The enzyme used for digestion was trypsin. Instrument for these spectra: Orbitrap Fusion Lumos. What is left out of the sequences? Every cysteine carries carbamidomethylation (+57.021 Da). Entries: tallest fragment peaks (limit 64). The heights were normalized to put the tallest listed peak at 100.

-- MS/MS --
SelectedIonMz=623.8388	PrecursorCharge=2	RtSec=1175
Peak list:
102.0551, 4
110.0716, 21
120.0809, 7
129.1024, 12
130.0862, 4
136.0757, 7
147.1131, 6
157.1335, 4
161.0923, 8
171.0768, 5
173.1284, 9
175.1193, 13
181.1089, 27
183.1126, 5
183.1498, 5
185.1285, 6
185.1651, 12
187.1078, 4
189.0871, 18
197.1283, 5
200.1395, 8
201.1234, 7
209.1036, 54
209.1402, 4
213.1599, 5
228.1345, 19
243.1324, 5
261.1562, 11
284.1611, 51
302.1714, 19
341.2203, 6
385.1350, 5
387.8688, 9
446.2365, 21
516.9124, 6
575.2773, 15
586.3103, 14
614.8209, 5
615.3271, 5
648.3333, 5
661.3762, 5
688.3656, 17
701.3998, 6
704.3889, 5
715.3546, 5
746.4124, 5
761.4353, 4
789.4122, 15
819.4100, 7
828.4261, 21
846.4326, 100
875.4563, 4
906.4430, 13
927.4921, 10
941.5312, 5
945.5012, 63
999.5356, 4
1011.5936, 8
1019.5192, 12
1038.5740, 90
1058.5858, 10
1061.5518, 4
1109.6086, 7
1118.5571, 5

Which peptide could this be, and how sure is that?
  TSIVGTLEGQGGK - 90%

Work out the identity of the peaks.
102.0551 imm E, 129.1024 y1-H2O, 130.0862 y1-NH3, 147.1131 y1, 161.0923 a2, 171.0768 b2-H2O, 173.1284 internal SI-CO, 183.1126 internal SI-H2O, 185.1651 internal IV-CO, 187.1078 y2-NH3, 189.0871 b2, 201.1234 internal SI, 213.1599 internal IV, 243.1324 internal LE, 261.1562 y3, 284.1611 b3-H2O, 302.1714 b3, 446.2365 y5, 575.2773 y6, 615.3271 p-NH3++, 688.3656 y7, 789.4122 y8, 828.4261 y9-H2O, 846.4326 y9, 927.4921 y10-H2O, 945.5012 y10, 1058.5858 y11